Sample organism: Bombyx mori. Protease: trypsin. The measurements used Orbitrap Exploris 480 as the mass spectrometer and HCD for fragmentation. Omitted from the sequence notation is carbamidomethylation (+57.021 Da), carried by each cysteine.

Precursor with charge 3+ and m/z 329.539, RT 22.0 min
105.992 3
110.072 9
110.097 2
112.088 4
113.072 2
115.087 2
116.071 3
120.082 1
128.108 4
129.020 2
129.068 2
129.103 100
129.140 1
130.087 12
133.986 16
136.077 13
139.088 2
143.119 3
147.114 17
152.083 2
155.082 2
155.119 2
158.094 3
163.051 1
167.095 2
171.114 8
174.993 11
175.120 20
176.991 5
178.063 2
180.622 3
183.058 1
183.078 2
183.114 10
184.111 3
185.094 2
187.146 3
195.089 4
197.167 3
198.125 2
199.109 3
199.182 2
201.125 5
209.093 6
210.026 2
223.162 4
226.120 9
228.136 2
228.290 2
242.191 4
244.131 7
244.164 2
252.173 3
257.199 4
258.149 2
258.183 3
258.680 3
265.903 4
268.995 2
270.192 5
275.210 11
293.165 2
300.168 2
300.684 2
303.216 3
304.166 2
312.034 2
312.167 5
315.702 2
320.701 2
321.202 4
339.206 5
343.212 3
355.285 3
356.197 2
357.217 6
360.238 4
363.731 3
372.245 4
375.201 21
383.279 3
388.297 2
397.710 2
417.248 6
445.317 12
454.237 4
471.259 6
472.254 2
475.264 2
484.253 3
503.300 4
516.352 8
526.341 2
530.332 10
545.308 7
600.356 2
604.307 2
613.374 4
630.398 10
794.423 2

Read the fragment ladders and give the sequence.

Precursor neutral mass is 985.595 Da (m/z 329.539, charge state 3+).

The y ladder begins at 19.018 (water plus a proton) and is read from the C-terminus:
y1 147.114: +128.096 = K
y2 275.210: +128.096 = K
y3 388.297: +113.087 = L/I
y4 445.317: +57.020 = G
y5 516.352: +71.035 = A
y6 630.398: +114.046 = N
The whole peptide (MH+) lies 356.20 above the last y ion, matching a stretch of undetermined residues

b ladder as read from the N-terminus, with a proton (1.007) as the base:
b2 244.131: +243.124 = possibly D + K, or R + S
b3 357.217: +113.086 = L/I
b4 471.259: +114.042 = N

The steps fix (243.124 Da)LNAGLKK, where a mass stands for residues that they leave open. Mass does not tell L from I, so L stands for either.

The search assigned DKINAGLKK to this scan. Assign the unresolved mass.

Gap 243.124 -> DK (243.122)
Its calculated mass is 985.592 Da, and the precursor gives 985.595.

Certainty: 99%
Peak assignments: 129.103 = y1-H2O+, 130.087 = y1-NH3+, 147.114 = y1+, 223.162 = y4++, 226.120 = b2-H2O+, 244.131 = b2+, 257.199 = y2-H2O+, 258.183 = y2-NH3+, 258.680 = y5++, 275.210 = y2+, 315.702 = y6++, 339.206 = b3-H2O+, 356.197 = INAG internal, 357.217 = b3+, 363.731 = y7-NH3++, 372.245 = y7++, 388.297 = y3+, 445.317 = y4+, 454.237 = b4-NH3+, 471.259 = b4+, 516.352 = y5+, 613.374 = y6-NH3+, 630.398 = y6+